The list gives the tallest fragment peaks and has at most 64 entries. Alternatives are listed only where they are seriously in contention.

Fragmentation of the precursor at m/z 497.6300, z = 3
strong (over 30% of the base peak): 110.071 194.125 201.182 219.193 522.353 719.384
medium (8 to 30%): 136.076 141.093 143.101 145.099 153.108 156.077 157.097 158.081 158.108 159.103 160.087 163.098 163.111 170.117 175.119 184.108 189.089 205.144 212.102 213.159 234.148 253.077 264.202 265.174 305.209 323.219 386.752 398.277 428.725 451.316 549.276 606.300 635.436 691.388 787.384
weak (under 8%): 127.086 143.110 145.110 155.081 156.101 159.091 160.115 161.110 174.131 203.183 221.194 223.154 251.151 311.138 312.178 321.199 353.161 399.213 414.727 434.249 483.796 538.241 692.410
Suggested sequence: (+304.21)-EDGIHLAK(+304.21)
Confidence in the match: secure
Modified residues: an iTRAQ 8-plex tag on the N-terminus and an iTRAQ 8-plex tag on K8 | Elemental formula: C52[13C]14H111N17[15N]2O19 | Mass error: -2.2 ppm | Bond coverage: 7 of 7 | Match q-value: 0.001 | Source protein: Protein disulfide-isomerase (C7M84_000640, A0A423TW07)
Ion assignments:
imm(H)	110.07
tag ion	305.21
y4(2+)	386.75
b5(2+)	428.73
b1	434.25
y1	451.32
y2	522.35
b2	549.28
b3	606.30
y3	635.44
a4	691.39
b4	719.38

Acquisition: The biological material was derived from Penaeus vannamei. Recorded for this sample: material: hepatopancreas; treatment: white spot syndrome virus infection; time: 12 h post infection. The digest was prepared with trypsin. Run on Q Exactive HF.